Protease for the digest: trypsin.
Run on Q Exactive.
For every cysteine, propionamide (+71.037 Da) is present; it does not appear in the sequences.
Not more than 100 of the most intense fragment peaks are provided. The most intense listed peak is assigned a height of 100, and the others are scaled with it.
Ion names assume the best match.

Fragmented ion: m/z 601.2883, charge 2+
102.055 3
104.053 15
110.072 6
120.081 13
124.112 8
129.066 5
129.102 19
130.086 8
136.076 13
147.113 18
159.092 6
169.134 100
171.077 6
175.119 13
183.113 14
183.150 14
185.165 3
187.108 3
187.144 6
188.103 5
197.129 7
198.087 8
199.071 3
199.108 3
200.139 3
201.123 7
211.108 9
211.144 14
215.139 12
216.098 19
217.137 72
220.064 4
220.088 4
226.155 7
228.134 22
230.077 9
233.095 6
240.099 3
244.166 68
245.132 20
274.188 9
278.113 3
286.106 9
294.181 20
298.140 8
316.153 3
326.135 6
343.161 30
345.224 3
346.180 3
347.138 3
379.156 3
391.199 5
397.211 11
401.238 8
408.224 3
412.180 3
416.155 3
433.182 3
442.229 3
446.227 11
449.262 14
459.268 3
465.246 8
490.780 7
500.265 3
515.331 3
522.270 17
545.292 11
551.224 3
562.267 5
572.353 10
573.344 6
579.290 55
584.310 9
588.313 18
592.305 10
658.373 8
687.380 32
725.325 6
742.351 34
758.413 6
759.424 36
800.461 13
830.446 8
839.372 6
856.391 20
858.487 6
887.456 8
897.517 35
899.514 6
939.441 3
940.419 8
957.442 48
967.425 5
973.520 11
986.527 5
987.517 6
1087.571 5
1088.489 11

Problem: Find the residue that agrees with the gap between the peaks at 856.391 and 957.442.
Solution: The match is threonine (T): gap 101.051, residue mass 101.048.

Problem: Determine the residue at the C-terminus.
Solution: Lysine, symbol K.

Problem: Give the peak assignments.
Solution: 147.113 [y1], 294.181 [y2], 408.224 [y3], 465.246 [y4], 522.270 [y5], 579.290 [y6], 742.351 [y7], 856.391 [y8], 957.442 [y9], 1088.489 [y10], 245.132 [b2], 346.180 [b3], 129.102 [y1-H2O], 130.086 [y1-NH3], 391.199 [y3-NH3], 562.267 [y6-NH3], 725.325 [y7-NH3], 839.372 [y8-NH3], 940.419 [y9-NH3], 217.137 [a2], 278.113 [internal YGG], 347.138 [internal MTN], 104.053 [imm(M)], 120.081 [imm(F)], 136.076 [imm(Y)]

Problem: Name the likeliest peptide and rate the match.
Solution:
- LMTNYGGGNFK (prob. 0.99)
Likely co-fragmented peptide: LNDVTIVSDPK [z=2] - 228.134 [b2], 244.166 [y2], 343.161 [b3], 442.229 [b4], 446.227 [y4], 545.292 [y5], 658.373 [y6], 759.424 [y7], 858.487 [y8], 973.520 [y9]